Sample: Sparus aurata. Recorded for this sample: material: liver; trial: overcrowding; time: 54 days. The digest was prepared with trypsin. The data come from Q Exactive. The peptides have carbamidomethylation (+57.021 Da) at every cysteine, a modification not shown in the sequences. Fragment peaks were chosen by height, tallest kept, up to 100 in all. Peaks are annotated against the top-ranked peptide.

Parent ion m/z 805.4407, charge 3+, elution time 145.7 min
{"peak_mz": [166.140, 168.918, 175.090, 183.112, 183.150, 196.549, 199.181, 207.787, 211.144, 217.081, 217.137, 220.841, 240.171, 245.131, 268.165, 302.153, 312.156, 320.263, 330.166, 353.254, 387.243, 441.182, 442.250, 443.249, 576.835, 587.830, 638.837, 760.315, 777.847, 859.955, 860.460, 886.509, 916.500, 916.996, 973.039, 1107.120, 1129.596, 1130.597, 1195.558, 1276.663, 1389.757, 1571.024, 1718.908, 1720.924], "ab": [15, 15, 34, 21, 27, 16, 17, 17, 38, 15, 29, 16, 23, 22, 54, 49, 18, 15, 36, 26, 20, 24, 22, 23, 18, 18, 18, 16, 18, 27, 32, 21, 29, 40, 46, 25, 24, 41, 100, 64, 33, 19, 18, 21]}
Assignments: 1276.663 -> y10 | 268.165 -> internal-GPL | 973.039 -> y16++ | 916.996 -> y15++ M+1 | 330.166 -> internal-LSE | 175.090 -> a2 | 1389.757 -> y11 | 860.460 -> y14++ M+1 | 916.500 -> y15++ | 859.955 -> y14++ | 1129.596 -> y9 | 443.249 -> internal-ILSE | 886.509 -> y7 | 638.837 -> y10++ | 1718.908 -> y14 | 312.156 -> internal-LSE-H2O
Assignment: AMGPLILSELLFNENIRDQIK
Posterior probability: 0.90
Modified residues: none
Calculated monoisotopic mass: 2413.3039 Da
Error: -1.5 ppm
Share of listed intensity explained: 42%
Cleavages seen: 7 of 20
Measured neutral mass: 2413.300 Da
Order taken from the database: A1-L5, S8-L10, N13-E14, N15-K21